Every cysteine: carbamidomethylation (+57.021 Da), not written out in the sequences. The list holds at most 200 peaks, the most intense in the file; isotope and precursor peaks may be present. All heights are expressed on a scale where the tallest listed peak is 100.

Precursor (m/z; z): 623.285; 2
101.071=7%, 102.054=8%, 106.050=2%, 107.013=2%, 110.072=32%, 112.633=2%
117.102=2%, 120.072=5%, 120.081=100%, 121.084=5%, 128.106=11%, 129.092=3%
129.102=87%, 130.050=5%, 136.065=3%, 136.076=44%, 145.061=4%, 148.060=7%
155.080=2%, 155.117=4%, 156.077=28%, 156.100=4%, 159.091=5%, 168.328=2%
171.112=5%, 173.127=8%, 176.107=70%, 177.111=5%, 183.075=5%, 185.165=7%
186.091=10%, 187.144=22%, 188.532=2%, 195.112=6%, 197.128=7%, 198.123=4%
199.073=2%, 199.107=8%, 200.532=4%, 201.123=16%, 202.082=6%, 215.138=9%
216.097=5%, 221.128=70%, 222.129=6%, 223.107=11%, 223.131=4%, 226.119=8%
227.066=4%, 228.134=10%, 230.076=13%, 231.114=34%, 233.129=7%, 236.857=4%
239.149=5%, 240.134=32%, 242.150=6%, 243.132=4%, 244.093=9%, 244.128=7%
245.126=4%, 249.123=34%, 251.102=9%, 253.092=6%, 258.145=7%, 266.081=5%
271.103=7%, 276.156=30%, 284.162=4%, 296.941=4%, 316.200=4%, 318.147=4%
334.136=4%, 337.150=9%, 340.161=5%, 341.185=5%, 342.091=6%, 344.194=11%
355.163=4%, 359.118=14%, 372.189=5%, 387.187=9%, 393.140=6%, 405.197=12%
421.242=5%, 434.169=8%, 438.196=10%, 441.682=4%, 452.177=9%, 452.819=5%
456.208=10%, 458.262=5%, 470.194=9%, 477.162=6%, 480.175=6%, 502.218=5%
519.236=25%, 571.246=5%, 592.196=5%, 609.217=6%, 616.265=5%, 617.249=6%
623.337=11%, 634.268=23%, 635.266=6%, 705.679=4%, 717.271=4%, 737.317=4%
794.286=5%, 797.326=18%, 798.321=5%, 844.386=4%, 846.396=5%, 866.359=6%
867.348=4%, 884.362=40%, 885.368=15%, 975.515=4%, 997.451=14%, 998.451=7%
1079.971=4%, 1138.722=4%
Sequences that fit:
1) FTISYDNEKE, confident, 99%
Theoretical neutral mass: 1244.5561 Da; Bond coverage: 8 of 9; Precursor neutral mass: 1244.555 Da; Order not fixed by the main ion series: F1-T2
Ions assigned: Imm-F 120.081; a2 221.128; Imm-Y 136.076; y7 884.362; b2 249.123; b2-H2O 231.114; y2 276.156; y4 519.236; y5 634.268; internal-TI-CO 187.144; y6 797.326; internal-IS 201.123; y7+i 885.368; y8 997.451; internal-DNE 359.118; internal-DN 230.076; y3 405.197; b3-H2O 344.194; internal-SY-CO 223.107; internal-NE 244.093; internal-SY 251.102; internal-TI 215.138; y3-H2O 387.187; internal-IS-CO 173.127; Imm-E 102.054; y7-NH3(2+) 434.169; internal-TI-H2O 197.128; y1 148.060; y2-H2O 258.145; y8+i 998.451; y7-H2O 866.359; internal-DN-CO 202.082; internal-SYDN 480.175; internal-YDN 393.140; y5-NH3 617.249; y5+i 635.266; internal-NEK 372.189; internal-NE-CO 216.097; Imm-F+i 121.084; y5-H2O 616.265; y1-H2O 130.050; y4-NH3 502.218; y7-NH3 867.348

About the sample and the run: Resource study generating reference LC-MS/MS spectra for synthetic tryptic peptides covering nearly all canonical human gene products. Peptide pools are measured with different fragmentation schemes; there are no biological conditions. Sample conditions: run type: standard. Fragmentation technique: HCD. No biological sample was used; the peptides were synthesised.